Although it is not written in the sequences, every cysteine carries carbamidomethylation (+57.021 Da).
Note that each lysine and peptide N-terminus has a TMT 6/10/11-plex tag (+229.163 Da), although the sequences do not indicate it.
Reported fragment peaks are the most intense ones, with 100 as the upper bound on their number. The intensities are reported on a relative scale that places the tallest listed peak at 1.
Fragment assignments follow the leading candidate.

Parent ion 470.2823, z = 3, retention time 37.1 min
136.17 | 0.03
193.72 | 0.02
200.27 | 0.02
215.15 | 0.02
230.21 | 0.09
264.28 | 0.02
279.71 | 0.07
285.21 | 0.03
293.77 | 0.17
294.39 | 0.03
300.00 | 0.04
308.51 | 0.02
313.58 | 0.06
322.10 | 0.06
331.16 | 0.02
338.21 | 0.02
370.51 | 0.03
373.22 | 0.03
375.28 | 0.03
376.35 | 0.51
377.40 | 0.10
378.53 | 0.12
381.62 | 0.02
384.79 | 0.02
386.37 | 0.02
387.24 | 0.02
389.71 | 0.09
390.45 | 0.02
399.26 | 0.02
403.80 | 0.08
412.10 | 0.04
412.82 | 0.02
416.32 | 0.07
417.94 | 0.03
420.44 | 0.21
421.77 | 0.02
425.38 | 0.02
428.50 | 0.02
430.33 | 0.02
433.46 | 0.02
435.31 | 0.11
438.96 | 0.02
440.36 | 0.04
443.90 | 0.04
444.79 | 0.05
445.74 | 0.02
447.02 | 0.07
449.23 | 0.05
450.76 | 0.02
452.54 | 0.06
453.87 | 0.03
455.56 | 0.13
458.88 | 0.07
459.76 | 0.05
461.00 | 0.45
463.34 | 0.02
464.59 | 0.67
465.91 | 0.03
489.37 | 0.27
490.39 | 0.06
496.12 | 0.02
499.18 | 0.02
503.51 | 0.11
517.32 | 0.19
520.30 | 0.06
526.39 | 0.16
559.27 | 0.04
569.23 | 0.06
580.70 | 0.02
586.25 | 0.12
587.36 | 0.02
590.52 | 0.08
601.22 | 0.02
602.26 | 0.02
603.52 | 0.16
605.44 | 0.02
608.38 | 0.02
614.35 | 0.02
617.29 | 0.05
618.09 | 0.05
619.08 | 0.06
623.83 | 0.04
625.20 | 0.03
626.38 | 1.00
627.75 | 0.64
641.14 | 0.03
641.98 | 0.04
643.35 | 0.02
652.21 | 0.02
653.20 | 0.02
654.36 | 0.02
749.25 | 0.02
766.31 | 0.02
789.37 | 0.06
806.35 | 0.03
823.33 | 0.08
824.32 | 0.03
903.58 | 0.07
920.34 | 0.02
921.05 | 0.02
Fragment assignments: 376.35 -> y(1) +K, 489.37 -> y(2) +L, 603.52 -> y(3) +N, 586.25 -> b(3) +RAE, 293.77 -> b(3)++, 806.35 -> b(5) +GY, 403.80 -> b(5)++, 461.00 -> b(6)++ +N, 517.32 -> b(7)++ +L, 503.51 -> y(7)-H2O++, 464.59 -> precursor-H2O+++, 136.17 -> imm(Y), 377.40 -> y(1) isotope, 490.39 -> y(2) isotope, 587.36 -> b(3) isotope
ID: RAEGYNLK
Estimated probability: 99%
Mods: only the fixed ones; Formula: C57[13C]8H107N15[15N]2O17; Calculated monoisotopic mass: 1407.8240 Da; Error: +0.8 ppm; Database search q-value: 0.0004; Protein match: Serine/threonine-protein phosphatase 2A 55 kDa regulatory subunit B delta isoform (Ppp2r2d, Q925E7); Species: Mus musculus; Neutral mass: 1407.825 Da

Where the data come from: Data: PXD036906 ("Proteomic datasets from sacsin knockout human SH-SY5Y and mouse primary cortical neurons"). Species: Mus musculus. The digesting enzyme was trypsin. How were the ions fragmented? By CID. Low-resolution MS/MS; allow 0.5 m/z on fragment masses.